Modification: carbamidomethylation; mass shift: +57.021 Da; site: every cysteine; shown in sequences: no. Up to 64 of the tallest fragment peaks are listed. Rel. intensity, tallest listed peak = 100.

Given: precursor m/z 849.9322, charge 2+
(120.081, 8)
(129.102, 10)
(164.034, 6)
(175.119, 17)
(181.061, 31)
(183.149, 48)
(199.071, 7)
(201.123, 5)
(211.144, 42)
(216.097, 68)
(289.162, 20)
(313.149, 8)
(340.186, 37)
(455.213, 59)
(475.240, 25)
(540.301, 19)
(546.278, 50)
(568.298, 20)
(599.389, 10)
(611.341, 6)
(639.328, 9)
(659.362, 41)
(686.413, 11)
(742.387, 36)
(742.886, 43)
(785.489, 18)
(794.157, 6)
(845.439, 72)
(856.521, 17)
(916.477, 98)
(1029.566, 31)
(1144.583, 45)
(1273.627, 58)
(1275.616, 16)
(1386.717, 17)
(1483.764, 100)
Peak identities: 175.119 = y1+ +R, 289.162 = y2+ +N, 475.240 = y3+ +W, 546.278 = y4+ +A, 659.362 = y5+ +L, 845.439 = y6+ +W, 916.477 = y7+ +A, 1029.566 = y8+ +I, 1144.583 = y9+ +D, 1273.627 = y10+ +E, 1386.717 = y11+ +L, 1483.764 = y12+ +P, 742.387 = y12++, 216.097 = b2+ +SQ, 313.149 = b3+ +P, 199.071 = b2-NH3+, 183.149 = int. PL-CO, 211.144 = int. PL, 340.186 = int. PLE, 455.213 = int. PLED, 568.298 = int. PLEDI, 742.886 = y12++ 13C
Candidate: SQPLEDIAWLAWNR, probability 99%
PTMs: none
Elemental formula: C78H115N21O22
Precursor error: -1.6 ppm
Backbone bonds with an ion: 12 of 13
Neutral mass: 1697.850 Da

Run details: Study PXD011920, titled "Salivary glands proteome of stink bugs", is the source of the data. Sample details: material: salivary glands (mature females); extract: soluble protein, trypsin digest. Peptides were produced with trypsin as the protease. Acquisition instrument: Q Exactive Plus.